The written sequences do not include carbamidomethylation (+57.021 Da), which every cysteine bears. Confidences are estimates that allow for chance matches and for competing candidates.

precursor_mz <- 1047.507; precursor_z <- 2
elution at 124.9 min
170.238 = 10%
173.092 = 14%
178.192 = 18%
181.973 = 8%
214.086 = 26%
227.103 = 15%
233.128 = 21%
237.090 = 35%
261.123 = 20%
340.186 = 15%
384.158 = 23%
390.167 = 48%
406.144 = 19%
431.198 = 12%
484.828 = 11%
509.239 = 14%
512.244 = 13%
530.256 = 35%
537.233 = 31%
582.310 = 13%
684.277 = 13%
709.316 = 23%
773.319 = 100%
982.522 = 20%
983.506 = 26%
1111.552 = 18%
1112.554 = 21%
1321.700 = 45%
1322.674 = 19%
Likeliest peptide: TNGKEPELLEPIPYEFM(+15.99)A
Est. probability: 0.90
Monoisotopic mass: 2093.0027 Da | Share of listed intensity explained: 69% | Bonds covered: 5 of 17 | Protein: Large ribosomal subunit protein eL21 (RPL21, P46778) | Organism: Homo sapiens | Observed mass: 2092.999 Da | Order taken from the database: T1-E5, P6-L9, E10-I12, P13-E15, M17-A18
Assignments: y2-CH4SO+ = 173.092 | EP internal = 227.103 | PY-CO internal = 233.128 | y2+ = 237.090 | PY internal = 261.123 | PEL internal = 340.186 | y3+ = 384.158 | PYE internal = 390.167 | b5-H2O+ = 512.244 | b5+ = 530.256 | PYEF internal = 537.233 | PELLE internal = 582.310 | y6-CH4SO+ = 709.316 | y6+ = 773.319 | b9+ = 982.522 | b12+ = 1321.700

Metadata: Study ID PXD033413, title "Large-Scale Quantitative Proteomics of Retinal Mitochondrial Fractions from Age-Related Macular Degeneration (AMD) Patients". Sample origin: Homo sapiens. Conditions of this sample: material: retinal pigment epithelium, organelle-enriched fraction; clinical group: early AMD (Minnesota Grading System stage 2). The digest was prepared with trypsin. MS used: Orbitrap Fusion Lumos.